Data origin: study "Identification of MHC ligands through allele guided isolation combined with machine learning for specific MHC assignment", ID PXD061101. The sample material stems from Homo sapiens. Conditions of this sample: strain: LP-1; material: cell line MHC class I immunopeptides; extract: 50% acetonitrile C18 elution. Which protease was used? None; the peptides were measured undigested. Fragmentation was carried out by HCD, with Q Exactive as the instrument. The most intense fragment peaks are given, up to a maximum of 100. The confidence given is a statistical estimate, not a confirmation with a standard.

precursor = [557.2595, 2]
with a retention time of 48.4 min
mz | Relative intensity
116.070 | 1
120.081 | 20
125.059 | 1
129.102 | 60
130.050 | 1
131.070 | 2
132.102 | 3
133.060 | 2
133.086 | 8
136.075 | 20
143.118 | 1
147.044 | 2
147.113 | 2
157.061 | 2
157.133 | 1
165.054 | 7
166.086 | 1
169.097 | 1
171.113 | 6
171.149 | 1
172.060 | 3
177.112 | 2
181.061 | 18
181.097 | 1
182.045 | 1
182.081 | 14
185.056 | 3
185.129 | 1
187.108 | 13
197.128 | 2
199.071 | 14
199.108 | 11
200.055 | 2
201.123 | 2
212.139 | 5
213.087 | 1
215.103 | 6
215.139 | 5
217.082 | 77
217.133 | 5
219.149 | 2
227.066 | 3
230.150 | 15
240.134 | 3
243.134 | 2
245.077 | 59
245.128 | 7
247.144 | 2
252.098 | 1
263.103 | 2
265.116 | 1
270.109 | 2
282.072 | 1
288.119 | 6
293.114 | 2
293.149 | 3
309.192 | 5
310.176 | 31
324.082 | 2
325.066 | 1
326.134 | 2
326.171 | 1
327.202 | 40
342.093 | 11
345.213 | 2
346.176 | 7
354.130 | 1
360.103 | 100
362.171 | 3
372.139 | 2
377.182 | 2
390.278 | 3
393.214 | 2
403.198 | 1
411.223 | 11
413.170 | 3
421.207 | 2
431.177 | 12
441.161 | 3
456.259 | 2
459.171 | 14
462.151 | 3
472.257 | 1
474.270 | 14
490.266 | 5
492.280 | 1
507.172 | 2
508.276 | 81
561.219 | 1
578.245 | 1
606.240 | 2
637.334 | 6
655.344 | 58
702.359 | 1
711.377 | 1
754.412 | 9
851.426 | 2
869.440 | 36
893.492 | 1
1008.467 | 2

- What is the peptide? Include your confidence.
  DEDVFPTKY
Chance of being right: 99%
Other candidates: n/a

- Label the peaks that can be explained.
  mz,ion
360.103,b3
508.276,y4
217.082,a2
245.077,b2
655.344,y5
327.202,int. PTK
869.440,y7
310.176,y2
120.081,imm(F)
136.075,imm(Y)
230.150,int. TK
182.081,y1
474.270,int. FPTK
459.171,b4
187.108,int. DV-CO
431.177,a4
342.093,b3-H2O
199.108,int. PT
411.223,y3
754.412,y6
245.128,int. FP
346.176,int. FPT
171.113,int. PT-CO
215.103,int. DV
637.334,y5-H2O
309.192,int. PTK-H2O
217.133,int. FP-CO
490.266,y4-H2O
212.139,int. TK-H2O
362.171,int. DVF
293.149,y2-NH3
227.066,b2-H2O
441.161,b4-H2O
393.214,y3-H2O
606.240,b5
219.149,int. VF-CO
851.426,y7-H2O
247.144,int. VF
578.245,a5
181.097,int. PT-H2O

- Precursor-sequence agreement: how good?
  theoretical_mz=557.2586; error=+1.7 ppm.